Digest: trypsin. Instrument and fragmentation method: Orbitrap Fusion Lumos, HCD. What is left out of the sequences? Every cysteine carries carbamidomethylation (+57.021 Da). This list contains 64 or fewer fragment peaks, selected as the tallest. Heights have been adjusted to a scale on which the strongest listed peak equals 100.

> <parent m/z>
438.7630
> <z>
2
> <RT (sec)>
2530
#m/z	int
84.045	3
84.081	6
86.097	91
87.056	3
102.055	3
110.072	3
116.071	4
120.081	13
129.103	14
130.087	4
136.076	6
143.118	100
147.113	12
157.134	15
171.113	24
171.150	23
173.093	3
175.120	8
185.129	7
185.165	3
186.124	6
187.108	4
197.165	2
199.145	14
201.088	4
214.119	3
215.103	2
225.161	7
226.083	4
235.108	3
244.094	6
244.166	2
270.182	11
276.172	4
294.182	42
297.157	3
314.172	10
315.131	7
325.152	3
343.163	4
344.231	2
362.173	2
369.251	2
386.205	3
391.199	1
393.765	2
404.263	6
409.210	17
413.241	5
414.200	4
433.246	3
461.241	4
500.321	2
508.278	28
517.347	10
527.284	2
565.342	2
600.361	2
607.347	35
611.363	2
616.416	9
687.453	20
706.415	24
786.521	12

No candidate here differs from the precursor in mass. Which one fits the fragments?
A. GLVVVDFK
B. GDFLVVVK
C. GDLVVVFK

A, namely GLVVVDFK.

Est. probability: 0.99
Matched peaks: 84.081: immonium K-NH3, 86.097: immonium L/I, 120.081: immonium F, 129.103: y1-H2O, 130.087: y1-NH3, 143.118: a2, 147.113: y1, 171.113: b2, 171.150: internal VV-CO, 187.108: internal VD-CO, 199.145: internal VV, 215.103: internal VD, 270.182: b3, 276.172: y2-H2O, 294.182: y2, 362.173: internal VDF, 369.251: b4, 391.199: y3-H2O, 409.210: y3, 413.241: internal VVVD, 461.241: internal VVDF, 508.278: y4, 565.342: b6-H2O, 607.347: y5, 706.415: y6
Further peaks fit a co-eluting peptide: LAENVVAVLTKR/3 at m/z 438.27, with 175.120: y1, 185.129: b2, 314.172: b3, 404.263: y3, 517.347: y4, 527.284: b5, 616.416: y5, 687.453: y6, 786.521: y7